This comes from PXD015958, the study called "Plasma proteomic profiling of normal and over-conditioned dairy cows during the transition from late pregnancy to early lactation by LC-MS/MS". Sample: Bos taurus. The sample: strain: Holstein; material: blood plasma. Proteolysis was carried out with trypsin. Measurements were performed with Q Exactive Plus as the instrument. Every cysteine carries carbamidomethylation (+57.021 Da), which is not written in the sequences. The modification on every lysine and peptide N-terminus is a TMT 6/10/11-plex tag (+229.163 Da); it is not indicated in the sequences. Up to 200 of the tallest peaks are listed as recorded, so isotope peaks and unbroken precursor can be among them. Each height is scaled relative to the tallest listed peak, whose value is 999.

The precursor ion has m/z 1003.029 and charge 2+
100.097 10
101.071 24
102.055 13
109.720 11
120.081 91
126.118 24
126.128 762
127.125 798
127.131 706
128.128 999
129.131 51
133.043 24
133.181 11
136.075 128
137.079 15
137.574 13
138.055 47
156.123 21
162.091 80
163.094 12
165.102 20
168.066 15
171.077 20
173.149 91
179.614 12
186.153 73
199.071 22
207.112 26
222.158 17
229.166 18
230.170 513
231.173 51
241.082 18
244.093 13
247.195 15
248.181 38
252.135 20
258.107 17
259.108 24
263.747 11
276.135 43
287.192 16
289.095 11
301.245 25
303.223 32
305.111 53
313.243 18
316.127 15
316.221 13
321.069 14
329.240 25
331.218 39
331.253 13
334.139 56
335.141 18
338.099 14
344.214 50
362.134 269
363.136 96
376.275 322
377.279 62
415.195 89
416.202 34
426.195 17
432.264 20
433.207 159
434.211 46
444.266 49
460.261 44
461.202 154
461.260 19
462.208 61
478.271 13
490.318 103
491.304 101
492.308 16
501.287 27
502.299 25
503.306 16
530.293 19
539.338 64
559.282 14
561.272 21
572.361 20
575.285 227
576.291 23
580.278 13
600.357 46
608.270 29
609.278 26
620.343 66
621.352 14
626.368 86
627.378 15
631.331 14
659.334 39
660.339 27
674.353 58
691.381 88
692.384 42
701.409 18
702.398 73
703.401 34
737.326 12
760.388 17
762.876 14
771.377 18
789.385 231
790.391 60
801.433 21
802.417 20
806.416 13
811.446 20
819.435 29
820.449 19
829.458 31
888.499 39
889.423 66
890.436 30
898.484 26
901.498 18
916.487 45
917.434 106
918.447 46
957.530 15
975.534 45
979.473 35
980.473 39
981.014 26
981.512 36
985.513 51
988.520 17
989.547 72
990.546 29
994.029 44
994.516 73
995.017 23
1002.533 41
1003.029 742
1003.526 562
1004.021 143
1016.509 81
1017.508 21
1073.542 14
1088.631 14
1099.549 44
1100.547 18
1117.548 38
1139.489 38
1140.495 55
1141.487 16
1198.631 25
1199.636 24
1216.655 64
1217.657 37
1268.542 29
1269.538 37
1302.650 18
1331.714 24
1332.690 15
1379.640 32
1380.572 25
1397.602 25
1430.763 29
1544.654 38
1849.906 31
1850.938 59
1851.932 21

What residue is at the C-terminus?
Lysine (K)

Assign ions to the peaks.
376.275 y1 +K; 539.338 y2 +Y; 626.368 y3 +S; 888.499 y5 +VY; 989.547 y6 +T; 1088.631 y7 +V; 1216.655 y8 +Q; 1331.714 y9 +D; 1430.763 y10 +V; 331.218 b1 +T; 460.261 b2 +E; 575.285 b3 +D; 674.353 b4 +V; 789.385 b5 +D; 917.434 b6 +Q; 1016.509 b7 +V; 1117.548 b8 +T; 771.377 b5-H2O; 1099.549 b8-H2O; 1198.631 b9-H2O; 303.223 a1; 432.264 a2; 994.029 precursor-H2O(2+); 994.516 precursor-NH3(2+); 1003.029 precursor(2+); 101.071 imm Q; 102.055 imm E; 136.075 imm Y; 230.170 cleaved tag; 126.118 tag reporter; 126.128 tag reporter; 127.125 tag reporter; 127.131 tag reporter; 128.128 tag reporter; 129.131 tag reporter; 137.079 imm Y M+1; 231.173 cleaved tag M+1; 377.279 y1 M+1; 461.260 b2 M+1; 576.291 b3 M+1; 790.391 b5 M+1; 990.546 y6 M+1; 995.017 precursor-NH3(2+) M+1; 1003.526 precursor(2+) M+1; 1004.021 precursor(2+) M+2; 1017.508 b7 M+1; 1100.547 b8-H2O M+1; 1199.636 b9-H2O M+1; 1217.657 y8 M+1

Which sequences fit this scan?
TEDVDQVTVYSYK 0.99

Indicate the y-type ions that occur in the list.
y1, y2, y3, y5, y6, y7, y8, y9 and y10.

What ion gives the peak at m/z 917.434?
m/z 917.434: b6, the first 6 residues (TEDVDQ), charge 1+.

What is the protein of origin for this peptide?
Inter-alpha-trypsin inhibitor heavy chain 2 (ITIH2, A0AAA9RW75), residues 137 to 149.

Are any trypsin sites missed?
No.